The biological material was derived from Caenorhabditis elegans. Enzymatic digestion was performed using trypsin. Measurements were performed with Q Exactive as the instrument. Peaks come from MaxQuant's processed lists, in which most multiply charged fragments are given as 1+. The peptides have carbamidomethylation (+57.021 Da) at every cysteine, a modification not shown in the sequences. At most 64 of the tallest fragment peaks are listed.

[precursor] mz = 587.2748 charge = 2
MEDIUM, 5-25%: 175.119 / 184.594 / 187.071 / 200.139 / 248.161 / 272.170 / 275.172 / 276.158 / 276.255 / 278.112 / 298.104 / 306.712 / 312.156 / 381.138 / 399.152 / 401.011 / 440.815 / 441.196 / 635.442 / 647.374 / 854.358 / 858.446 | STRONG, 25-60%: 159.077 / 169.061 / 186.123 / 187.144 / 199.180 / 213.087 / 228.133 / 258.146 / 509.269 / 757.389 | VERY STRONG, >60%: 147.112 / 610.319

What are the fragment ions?
147.11: y1 | 610.32: y5 | 757.39: y6 | 258.15: y2-NH3 | 509.27: y4 | 159.08: a2 | 169.06: b2-H2O | 275.17: y2 | 298.10: b3-H2O | 858.45: y7 | 399.15: b4-H2O | 187.07: b2

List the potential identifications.
EGETFTSFQK (99%)

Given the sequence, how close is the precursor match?
Error in ppm: +0.1 (calculated m/z 587.2748).